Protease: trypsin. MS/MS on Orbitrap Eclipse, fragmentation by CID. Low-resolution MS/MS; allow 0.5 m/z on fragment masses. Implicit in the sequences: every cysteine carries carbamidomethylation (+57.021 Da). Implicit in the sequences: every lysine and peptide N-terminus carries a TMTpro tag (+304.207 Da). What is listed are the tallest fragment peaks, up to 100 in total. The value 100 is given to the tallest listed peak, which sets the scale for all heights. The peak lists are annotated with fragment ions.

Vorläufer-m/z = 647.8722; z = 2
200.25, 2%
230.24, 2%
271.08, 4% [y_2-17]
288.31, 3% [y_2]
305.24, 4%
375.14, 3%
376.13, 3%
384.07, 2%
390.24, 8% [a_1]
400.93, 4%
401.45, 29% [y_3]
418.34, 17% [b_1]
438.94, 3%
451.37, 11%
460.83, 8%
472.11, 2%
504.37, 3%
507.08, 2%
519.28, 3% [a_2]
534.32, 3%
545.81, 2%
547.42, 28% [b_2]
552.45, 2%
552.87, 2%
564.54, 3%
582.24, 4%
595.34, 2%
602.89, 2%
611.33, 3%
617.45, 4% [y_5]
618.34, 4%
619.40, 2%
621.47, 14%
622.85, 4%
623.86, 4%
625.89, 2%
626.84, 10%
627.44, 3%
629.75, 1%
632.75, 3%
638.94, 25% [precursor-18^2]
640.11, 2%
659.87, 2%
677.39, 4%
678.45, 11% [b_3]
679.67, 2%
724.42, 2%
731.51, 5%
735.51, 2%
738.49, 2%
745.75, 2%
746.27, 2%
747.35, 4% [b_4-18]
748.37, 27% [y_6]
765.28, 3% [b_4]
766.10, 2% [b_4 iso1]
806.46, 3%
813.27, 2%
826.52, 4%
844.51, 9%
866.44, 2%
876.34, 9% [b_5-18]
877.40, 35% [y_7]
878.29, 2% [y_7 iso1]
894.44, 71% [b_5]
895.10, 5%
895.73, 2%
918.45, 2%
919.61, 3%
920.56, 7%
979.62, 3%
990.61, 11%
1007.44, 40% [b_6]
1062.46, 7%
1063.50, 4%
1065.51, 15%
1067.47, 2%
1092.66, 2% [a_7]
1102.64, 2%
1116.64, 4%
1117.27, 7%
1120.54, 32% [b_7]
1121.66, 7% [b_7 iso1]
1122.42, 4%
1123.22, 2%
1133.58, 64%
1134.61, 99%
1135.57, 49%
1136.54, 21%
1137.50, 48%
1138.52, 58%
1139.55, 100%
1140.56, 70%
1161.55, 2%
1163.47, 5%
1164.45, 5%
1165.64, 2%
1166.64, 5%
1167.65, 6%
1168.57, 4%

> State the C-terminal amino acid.
Arginine (R).

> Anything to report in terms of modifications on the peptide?
No.

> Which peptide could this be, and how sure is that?
1) LEMSELLR - 99%

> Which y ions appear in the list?
y2, y3, y5, y6 and y7.

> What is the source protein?
Sterile alpha motif domain-containing protein 11 (Samd11, Q1RNF8), residues 217 to 224.